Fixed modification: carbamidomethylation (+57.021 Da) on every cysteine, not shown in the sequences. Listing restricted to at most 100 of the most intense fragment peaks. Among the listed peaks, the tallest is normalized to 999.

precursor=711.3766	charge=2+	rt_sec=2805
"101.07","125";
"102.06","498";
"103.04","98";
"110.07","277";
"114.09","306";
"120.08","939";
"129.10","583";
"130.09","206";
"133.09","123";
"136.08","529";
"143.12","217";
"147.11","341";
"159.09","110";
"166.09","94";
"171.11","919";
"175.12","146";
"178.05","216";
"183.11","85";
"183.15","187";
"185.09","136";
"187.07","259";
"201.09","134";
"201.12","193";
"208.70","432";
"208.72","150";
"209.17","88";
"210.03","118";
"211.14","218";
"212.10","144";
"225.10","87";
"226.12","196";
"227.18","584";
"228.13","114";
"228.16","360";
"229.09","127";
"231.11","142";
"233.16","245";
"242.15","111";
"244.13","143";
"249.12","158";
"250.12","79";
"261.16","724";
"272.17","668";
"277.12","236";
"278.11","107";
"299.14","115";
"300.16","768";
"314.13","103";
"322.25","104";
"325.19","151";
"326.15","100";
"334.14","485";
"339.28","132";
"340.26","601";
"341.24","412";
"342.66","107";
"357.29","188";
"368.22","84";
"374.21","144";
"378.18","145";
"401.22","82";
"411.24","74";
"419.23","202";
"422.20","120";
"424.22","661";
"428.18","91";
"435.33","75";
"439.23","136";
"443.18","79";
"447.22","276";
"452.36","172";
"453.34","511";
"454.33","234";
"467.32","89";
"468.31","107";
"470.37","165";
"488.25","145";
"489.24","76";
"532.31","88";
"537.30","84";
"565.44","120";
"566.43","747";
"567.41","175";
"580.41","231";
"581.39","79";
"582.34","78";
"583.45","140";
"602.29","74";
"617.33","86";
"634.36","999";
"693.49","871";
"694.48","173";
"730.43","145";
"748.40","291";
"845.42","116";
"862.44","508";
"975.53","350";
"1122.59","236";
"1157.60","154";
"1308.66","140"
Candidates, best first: {"LGEFLNNPLYNK": "99%"}
PTMs: none | Formula: C66H100N16O19 | Error: +2.5 ppm | Explained intensity: 44% | Cleavages seen: 11 of 11 | Neutral mass: 1420.739 Da | Residues the ladder does not order: none
What each peak is:
147.11 y1
261.16 y2
424.22 y3
537.30 y4
634.36 y5
748.40 y6
862.44 y7
975.53 y8
1122.59 y9
1308.66 y11
171.11 b2
300.16 b3
447.22 b4
129.10 y1-H2O
130.09 y1-NH3
244.13 y2-NH3
617.33 y5-NH3
845.42 y7-NH3
143.12 a2
419.23 a4
325.19 internal NPL
326.15 internal NNP
334.14 internal GEF
374.21 internal PLY
439.23 internal LNNP
488.25 internal NPLY
102.06 imm(E)
120.08 imm(F)
136.08 imm(Y)

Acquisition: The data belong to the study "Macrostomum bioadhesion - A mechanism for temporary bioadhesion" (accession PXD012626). Taxonomy: Macrostomum lignano. Sample conditions: strain: DV1; material: tail tissue; extract: deglycosylated. The digesting enzyme was trypsin. Spectra were acquired by HCD fragmentation; the instrument was Q Exactive.